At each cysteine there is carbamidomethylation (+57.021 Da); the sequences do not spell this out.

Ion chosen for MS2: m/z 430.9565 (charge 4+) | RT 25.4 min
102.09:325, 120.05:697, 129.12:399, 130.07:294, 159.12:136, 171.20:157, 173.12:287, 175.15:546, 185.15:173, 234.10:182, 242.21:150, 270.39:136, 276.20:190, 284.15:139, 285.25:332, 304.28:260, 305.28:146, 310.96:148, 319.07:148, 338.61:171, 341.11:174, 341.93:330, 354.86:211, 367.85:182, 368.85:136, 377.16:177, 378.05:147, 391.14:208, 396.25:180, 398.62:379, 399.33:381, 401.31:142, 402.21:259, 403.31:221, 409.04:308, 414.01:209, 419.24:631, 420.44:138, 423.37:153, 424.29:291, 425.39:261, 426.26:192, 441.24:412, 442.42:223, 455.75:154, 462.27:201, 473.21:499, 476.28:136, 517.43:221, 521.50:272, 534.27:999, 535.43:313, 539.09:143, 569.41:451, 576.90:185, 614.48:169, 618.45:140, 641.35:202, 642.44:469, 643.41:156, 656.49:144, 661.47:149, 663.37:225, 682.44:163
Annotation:
m/z 175.15: y1 +R
m/z 441.24: y3 +HE
m/z 569.41: y4 +K
m/z 285.25: y4++
m/z 682.44: y5 +L
m/z 341.93: y5++
m/z 399.33: y6++ +D
m/z 419.24: b3 +RFD
m/z 534.27: b4 +D
m/z 663.37: b5 +E
m/z 576.90: b9++
m/z 424.29: y3-NH3
m/z 402.21: b3-NH3
m/z 129.12: a1
m/z 276.20: a2
m/z 304.28: b2 or y2
m/z 120.05: Imm-F
m/z 535.43: b4 iso1
Match: RFDDENFDLKHER
Match probability: 99%
Runners-up: nothing close
Chemical formula: C74H109N23O25; Monoisotopic mass: 1719.7965 Da; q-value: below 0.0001; Protein: Peptidyl-prolyl cis-trans isomerase (TGME49_221210, S8F7V1); Residues: 96-108; Organism: Toxoplasma gondii

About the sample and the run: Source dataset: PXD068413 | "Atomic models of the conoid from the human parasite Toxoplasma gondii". The material is from Toxoplasma gondii. Peptides were generated by digestion with trypsin. Instrument for these spectra: Orbitrap Eclipse. The fragment scans are low resolution (about ±0.5 m/z).